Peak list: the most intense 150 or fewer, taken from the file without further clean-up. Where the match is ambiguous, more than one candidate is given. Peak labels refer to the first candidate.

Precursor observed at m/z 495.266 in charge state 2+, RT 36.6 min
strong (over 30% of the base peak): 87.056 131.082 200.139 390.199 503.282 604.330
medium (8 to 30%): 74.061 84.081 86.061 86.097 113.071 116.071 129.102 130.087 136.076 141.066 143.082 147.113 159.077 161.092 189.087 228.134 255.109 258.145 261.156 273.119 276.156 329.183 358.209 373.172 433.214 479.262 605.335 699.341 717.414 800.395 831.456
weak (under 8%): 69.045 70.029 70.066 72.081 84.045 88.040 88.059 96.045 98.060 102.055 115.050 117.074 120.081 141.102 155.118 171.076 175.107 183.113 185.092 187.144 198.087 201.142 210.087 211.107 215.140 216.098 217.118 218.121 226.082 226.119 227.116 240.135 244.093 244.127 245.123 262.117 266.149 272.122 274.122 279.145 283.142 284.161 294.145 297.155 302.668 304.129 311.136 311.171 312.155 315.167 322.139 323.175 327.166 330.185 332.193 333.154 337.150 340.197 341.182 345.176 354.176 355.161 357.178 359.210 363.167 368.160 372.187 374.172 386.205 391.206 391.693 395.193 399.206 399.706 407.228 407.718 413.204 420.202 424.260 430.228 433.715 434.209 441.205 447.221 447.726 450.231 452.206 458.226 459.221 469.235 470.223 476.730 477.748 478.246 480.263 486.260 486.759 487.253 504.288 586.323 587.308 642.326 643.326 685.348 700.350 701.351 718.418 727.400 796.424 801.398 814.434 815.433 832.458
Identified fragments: 604.330 y5 | 87.056 imm(N) | 390.199 y3 | 503.282 y4 | 200.139 internal NI-CO | 131.082 a2 | 159.077 b2 | 141.066 b2-H2O | 255.109 b3-H2O | 74.061 imm(T) | 86.097 imm(L/I) | 717.414 y6 | 273.119 b3 | 605.335 y5 iso1 | 129.102 y1-H2O | 147.113 y1 | 831.456 y7 | 276.156 y2 | 373.172 y3-NH3 | 228.134 internal NI | 84.081 imm(K-NH3) | 258.145 y2-H2O | 358.209 a4 | 329.183 internal TNI | 130.087 y1-NH3 | 814.434 y7-NH3 | 244.093 internal NE | 718.418 y6 iso1 | 486.260 precursor-H2O^2+ | 216.098 internal TN | 215.140 internal IT | 458.226 internal TLNE | 84.045 imm(E-H2O) | 832.458 y7 iso1 | 504.288 y4 iso1 | 198.087 internal TN-H2O | 311.171 internal TNI-H2O | 187.144 internal IT-CO | 586.323 y5-H2O | 587.308 y5-NH3 | 386.205 b4 | 245.123 a3 | 226.082 internal NE-H2O | 374.172 y3-NH3 iso1 | 486.759 precursor-H2O^2+ iso1 | 201.142 internal NI-CO iso1 | 815.433 y7-NH3 iso1 | 372.187 y3-H2O | 470.223 b5-NH3 | 407.228 y7-H2O^2+ | 430.228 internal TNIT | 357.178 internal LNE | 302.668 y5^2+ | 487.253 b5 | 274.122 b3 iso1 | 407.718 y7-NH3^2+ | 359.210 a4 iso1 | 88.059 imm(N) iso1 | 102.055 imm(E) | 330.185 internal TNI iso1
Interpretation: GTNITLNEK
Chance of being right: 99%
Other candidates: none in contention
PTMs: none | Elemental formula: C41H72N12O16 | Explained intensity: 66% | Bond coverage: 7 of 8 | From protein: Peptidyl-prolyl cis-trans isomerase (PBR_0550, D8DZT5)
Further peaks fit a co-eluting peptide: STTGYFANK (2+, m/z 494.74): 189.087 b2 | 261.156 y2 | 332.193 y3 | 479.262 y4 | 642.326 y5 | 699.341 y6 | 800.395 y7

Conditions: The sample was taken from Segatella baroniae B14. The sample: strain: B14; material: cells; medium: M2-B. Proteins were cut into peptides with trypsin. Spectra were recorded on Q Exactive HF using HCD fragmentation.